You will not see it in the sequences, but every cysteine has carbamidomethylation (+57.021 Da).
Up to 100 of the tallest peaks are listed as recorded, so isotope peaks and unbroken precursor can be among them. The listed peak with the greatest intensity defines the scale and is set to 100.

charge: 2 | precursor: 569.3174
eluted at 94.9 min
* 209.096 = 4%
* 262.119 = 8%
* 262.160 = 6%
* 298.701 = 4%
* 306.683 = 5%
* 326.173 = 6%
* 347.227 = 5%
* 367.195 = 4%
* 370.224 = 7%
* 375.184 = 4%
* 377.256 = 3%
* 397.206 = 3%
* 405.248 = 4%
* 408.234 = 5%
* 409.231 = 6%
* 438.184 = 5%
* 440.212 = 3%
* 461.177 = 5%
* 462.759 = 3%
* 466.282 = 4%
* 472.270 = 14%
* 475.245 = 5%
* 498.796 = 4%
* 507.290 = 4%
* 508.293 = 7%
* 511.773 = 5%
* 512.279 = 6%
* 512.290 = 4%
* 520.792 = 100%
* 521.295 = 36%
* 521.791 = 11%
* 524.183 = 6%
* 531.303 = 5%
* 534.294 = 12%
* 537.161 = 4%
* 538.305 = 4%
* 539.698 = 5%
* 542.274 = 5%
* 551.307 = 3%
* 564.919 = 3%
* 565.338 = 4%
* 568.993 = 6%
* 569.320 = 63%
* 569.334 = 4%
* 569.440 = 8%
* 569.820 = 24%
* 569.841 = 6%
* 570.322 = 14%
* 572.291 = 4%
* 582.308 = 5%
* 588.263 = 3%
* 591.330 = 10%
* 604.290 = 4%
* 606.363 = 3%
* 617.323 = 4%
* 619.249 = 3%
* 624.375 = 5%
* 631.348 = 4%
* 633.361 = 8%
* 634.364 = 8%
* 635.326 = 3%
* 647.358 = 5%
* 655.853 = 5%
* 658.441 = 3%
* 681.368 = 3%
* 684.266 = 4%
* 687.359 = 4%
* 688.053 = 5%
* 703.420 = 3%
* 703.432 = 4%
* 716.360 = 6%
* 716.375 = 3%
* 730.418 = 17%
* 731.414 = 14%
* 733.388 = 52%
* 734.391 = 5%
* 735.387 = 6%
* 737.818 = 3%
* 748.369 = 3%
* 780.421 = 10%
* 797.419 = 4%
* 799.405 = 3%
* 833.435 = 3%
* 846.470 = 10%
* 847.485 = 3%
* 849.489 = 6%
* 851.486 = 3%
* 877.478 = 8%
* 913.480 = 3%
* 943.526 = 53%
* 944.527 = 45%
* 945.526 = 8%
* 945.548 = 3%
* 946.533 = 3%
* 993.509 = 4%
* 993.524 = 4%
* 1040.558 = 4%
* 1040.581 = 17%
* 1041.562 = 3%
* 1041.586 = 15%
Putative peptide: PPPLPEVFNK
Probability: 0.99
Next best: none
PTMs: none | Precursor mass error: -2.4 ppm | Intensity explained: 62% | Bond coverage: 7 of 9 | Measured neutral mass: 1136.620 Da | Termini: one end was not made by the enzyme
Annotated peaks:
262.12 internal FN
326.17 internal PEV
367.20 y6^2
377.26 a4
405.25 b4
472.27 y8^2
507.29 y4
512.28 y9-NH3^2
520.79 y9^2
521.30 y9^2 iso1
534.29 internal PPLPE
569.32 prec^2
569.82 prec^2 iso1
570.32 prec^2 iso2
631.35 b6
633.36 internal PPLPEV
716.36 y6-NH3
730.42 b7
733.39 y6
734.39 y6 iso1
846.47 y7
849.49 a8
877.48 b8
943.53 y8
944.53 y8 iso1
945.53 y8 iso2
946.53 y8 iso3
1040.58 y9
1041.59 y9 iso1

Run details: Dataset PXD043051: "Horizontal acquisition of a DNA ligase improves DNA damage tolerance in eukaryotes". Sample organism: Adineta vaga. The sample: material: whole animal soluble protein extract. For digestion, trypsin was used. Run on timsTOF Pro.